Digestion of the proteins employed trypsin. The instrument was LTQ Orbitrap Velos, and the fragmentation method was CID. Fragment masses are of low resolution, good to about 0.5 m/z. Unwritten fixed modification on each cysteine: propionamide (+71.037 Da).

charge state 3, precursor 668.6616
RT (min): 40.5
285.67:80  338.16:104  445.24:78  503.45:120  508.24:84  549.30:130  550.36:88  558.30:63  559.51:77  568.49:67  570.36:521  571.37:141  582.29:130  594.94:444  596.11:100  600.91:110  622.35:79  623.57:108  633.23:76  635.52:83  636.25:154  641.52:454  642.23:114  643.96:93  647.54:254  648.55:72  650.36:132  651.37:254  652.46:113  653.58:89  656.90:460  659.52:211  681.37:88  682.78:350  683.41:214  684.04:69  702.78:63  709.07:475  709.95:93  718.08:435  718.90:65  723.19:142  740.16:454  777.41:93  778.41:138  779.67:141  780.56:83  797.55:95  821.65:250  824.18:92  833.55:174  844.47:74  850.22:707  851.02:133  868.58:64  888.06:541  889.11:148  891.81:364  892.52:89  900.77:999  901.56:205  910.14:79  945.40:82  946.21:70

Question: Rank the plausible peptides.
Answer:
1. GM[Oxidation]TGYNPYVHAGGIPLGQR: 99%

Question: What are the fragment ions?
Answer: 900.77: y17(2+), 850.22: y16(2+), 570.36: y5, 709.07: b14-18(2+), 740.16: y14(2+), 718.08: b14(2+), 682.78: y13(2+), 821.65: y15(2+), 683.41: y6, 571.37: y5 iso1, 503.45: y10(2+), 600.91: y17(3+), 797.55: y8, 508.24: b5-18, 622.35: b6-18, 868.58: y9

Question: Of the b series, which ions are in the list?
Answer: b14.